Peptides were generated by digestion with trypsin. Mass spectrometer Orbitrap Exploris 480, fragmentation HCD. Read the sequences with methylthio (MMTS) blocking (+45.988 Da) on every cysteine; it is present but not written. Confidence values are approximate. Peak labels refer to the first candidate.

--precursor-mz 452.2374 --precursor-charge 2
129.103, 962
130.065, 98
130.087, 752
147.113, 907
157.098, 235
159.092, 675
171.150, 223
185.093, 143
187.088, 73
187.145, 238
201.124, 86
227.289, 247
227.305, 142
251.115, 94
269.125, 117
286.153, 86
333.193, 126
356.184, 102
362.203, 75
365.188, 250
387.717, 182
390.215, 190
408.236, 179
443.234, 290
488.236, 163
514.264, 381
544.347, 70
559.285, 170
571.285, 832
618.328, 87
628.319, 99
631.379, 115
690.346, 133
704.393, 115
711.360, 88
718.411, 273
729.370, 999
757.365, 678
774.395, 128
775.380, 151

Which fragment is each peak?
147.113 = y1 +K, 333.193 = y2 +W, 390.215 = y3 +G, 618.328 = y5 +VE, 387.717 = y6++ +R, 286.153 = b2 +ER, 514.264 = b4 +VE, 571.285 = b5 +G, 757.365 = b6 +W, 129.103 = y1-H2O, 130.087 = y1-NH3, 269.125 = b2-NH3, 729.370 = a6, 443.234 = parent-H2O++, 159.092 = imm W

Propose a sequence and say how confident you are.
ERVEGWK
Posterior probability: 0.95
Could also be: -

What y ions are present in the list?
y1, y2, y3, y5 and y6.